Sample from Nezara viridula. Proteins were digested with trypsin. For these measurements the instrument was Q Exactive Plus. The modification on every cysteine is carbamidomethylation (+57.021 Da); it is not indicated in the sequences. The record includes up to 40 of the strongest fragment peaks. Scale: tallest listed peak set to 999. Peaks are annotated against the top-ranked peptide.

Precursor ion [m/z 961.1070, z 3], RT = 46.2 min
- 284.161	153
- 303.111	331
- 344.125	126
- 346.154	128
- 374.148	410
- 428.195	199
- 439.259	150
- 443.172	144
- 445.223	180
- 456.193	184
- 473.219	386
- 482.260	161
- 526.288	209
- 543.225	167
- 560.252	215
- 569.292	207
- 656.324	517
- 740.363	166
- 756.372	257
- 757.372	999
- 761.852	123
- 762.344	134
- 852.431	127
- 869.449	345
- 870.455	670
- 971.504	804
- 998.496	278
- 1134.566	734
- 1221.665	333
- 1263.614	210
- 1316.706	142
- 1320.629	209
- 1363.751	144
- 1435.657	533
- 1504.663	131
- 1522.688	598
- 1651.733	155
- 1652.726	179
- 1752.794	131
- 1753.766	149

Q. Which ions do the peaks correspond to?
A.
* 482.260 = y4
* 569.292 = y5
* 656.324 = y6
* 757.372 = y7
* 870.455 = y8
* 971.504 = y9
* 1134.566 = y10
* 1263.614 = y11
* 1320.629 = y12
* 1435.657 = y13
* 1522.688 = y14
* 761.852 = y14(2+)
* 1651.733 = y15
* 1752.794 = y16
* 303.111 = b3
* 374.148 = b4
* 473.219 = b5
* 560.252 = b6
* 756.372 = b8
* 869.449 = b9
* 998.496 = b10
* 456.193 = b5-NH3
* 543.225 = b6-NH3
* 852.431 = b9-NH3
* 346.154 = a4
* 445.223 = a5
* 284.161 = int VSP
* 1652.726 = y15 iso1

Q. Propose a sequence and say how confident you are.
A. MGNAVSPVIEMTESN[Deamidated]GEYTLTSSSTFK (confidence 99%)

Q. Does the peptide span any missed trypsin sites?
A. Count: 0.